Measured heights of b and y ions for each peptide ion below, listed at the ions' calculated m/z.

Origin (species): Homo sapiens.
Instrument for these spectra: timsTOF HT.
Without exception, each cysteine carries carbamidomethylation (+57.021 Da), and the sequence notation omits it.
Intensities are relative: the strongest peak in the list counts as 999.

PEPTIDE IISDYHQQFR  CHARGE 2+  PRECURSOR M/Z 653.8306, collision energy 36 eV
227.175	85	b2
314.207	42	b3
322.187	55	y2
429.234	147	b4
450.246	260	y3
578.305	317	y4
592.298	55	b5
715.363	553	y5
729.357	67	b6
857.415	29	b7
878.427	186	y6
985.474	56	b8
993.454	232	y7
1080.486	999	y8
1132.542	38	b9
1193.570	63	y9

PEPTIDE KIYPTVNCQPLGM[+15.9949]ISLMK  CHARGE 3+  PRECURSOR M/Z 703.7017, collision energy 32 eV
278.153	423	y2
405.250	656	b3
478.269	438	y4
488.750	897	b8 2+
502.302	204	b4
503.277	875	y9 2+
552.779	875	b9 2+
591.353	365	y5
601.305	627	b10 2+
603.350	489	b5
702.419	379	b6
704.343	642	y12 2+
738.389	365	y6
753.878	598	y13 2+
759.876	423	b13 2+
795.410	539	y7
816.461	642	b7
852.928	605	y15 2+
859.934	467	b15 2+
908.494	503	y8
916.476	350	b16 2+
934.459	656	y16 2+
976.492	350	b8
1005.547	999	y9
1104.551	321	b9
1133.606	306	y10
1407.679	226	y12

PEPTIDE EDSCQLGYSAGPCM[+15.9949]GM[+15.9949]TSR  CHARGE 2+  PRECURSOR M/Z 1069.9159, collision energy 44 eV
262.151	544	y2
567.255	696	y5
620.198	329	b5
733.282	999	b6
790.304	607	b7
971.374	582	y8
1028.396	734	y9
1040.399	392	b9
1099.433	557	y10
1168.458	557	b11
1186.465	480	y11
1406.550	809	y13

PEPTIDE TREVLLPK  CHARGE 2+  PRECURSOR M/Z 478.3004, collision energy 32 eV
244.166	78	y2
357.250	105	y3
387.199	173	b3
486.267	350	b4
569.402	120	y5
599.351	999	b5
698.445	65	y6
712.435	639	b6
854.546	120	y7

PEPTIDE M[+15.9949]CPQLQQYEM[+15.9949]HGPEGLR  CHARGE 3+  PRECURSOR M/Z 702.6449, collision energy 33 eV
308.073	482	b2
345.224	87	y3
383.204	120	y7 2+
405.126	107	b3
456.721	125	y8 2+
474.267	23	y4
521.243	108	y9 2+
533.185	99	b4
571.320	217	y5
602.774	92	y10 2+
628.341	143	y6
646.269	109	b5
666.804	166	y11 2+
730.833	231	y12 2+
739.797	84	b11 2+
765.400	245	y7
768.307	65	b12 2+
774.327	117	b6
787.375	120	y13 2+
851.404	75	y14 2+
881.355	53	b14 2+
899.931	999	y15 2+
902.386	44	b7
909.866	49	b15 2+
912.436	55	y8
966.408	25	b16 2+
979.946	152	y16 2+
1041.478	100	y9
1065.449	57	b8
1194.492	32	b9
1204.542	107	y10
1332.600	28	y11
1341.527	33	b10
1460.659	30	y12

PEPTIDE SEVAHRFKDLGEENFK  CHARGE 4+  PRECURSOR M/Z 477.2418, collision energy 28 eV
294.181	617	y2
408.224	573	y3
478.259	551	b8 2+
524.246	353	b5
535.773	676	b9 2+
537.267	705	y4
620.825	375	b11 2+
666.309	382	y5
685.347	999	b12 2+
723.331	242	y6
760.386	287	y12 2+
795.905	816	y13 2+
806.889	426	b14 2+
836.415	367	y7
845.439	367	y14 2+
951.442	257	y8

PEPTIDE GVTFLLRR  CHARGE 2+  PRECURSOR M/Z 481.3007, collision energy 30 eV
331.220	533	y2
444.304	999	y3
557.388	453	y4
704.457	480	y5
787.482	813	b7
805.504	786	y6

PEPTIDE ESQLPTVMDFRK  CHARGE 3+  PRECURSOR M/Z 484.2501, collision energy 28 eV
450.282	490	y3
458.225	470	b4
497.263	999	y8 2+
565.309	735	y4
696.350	529	y5
795.418	313	y6
896.466	813	y7
993.519	744	y8

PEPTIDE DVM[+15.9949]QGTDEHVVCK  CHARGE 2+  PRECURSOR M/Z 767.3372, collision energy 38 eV
215.103	157	b2
307.143	999	y2
362.138	640	b3
406.212	708	y3
490.197	296	b4
505.280	559	y4
547.218	221	b5
642.339	380	y5
648.266	121	b6
763.293	128	b7
771.382	321	y6
886.409	154	y7
892.335	97	b8
987.456	394	y8
1029.394	331	b9
1044.478	732	y9
1128.463	353	b10
1172.536	483	y10
1227.531	144	b11
1319.572	157	y11
1387.562	97	b12

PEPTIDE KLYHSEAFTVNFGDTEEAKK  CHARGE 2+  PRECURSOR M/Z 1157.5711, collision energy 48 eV
346.245	999	y3
475.287	999	y4
542.309	569	b4
629.341	784	b5
705.378	615	y6
829.420	476	b7
976.489	784	b8

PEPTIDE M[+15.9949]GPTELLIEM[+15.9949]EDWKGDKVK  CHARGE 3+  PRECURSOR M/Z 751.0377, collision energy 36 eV
302.117	694	b3
374.276	549	y3
430.753	572	y7 2+
488.267	999	y8 2+
532.207	320	b5
546.325	900	y5
626.306	572	y10 2+
645.291	778	b6
674.420	412	y6
690.827	519	y11 2+
747.369	770	y12 2+
758.375	427	b7
803.911	618	y13 2+
860.453	526	y14 2+
860.499	511	y7
871.459	336	b8
924.974	816	y15 2+
939.418	587	b16 2+
975.498	778	y16 2+
975.526	404	y8
1000.502	236	b9
1003.466	541	b17 2+
1024.024	747	y17 2+
1052.535	328	y18 2+
1104.568	389	y9
1251.604	191	y10
1276.580	297	b11
1380.646	297	y11